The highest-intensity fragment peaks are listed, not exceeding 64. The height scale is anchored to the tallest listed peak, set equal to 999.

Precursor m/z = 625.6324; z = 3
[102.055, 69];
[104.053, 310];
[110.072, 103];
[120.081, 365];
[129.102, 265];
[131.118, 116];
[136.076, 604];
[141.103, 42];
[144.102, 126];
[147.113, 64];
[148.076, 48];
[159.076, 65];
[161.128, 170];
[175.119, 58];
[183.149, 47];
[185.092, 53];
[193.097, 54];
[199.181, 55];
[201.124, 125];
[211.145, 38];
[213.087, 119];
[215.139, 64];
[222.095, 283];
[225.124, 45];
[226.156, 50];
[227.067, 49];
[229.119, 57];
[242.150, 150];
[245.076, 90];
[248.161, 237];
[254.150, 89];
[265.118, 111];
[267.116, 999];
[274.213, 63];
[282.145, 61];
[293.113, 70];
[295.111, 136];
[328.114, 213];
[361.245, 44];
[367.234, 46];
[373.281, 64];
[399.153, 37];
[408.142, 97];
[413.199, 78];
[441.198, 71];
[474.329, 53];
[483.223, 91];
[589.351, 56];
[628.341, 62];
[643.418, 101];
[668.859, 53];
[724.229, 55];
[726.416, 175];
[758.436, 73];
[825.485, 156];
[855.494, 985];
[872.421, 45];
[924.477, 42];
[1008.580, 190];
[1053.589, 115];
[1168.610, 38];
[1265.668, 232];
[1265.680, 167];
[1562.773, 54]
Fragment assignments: nothing assigned
Leading candidate: no reliable match

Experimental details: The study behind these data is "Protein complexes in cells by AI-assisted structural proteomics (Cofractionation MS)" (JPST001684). Source species: Bacillus subtilis subsp. subtilis str. 168. Experimental condition: strain: 168. The protein sample was treated with trypsin for digestion. MS instrument: Q Exactive.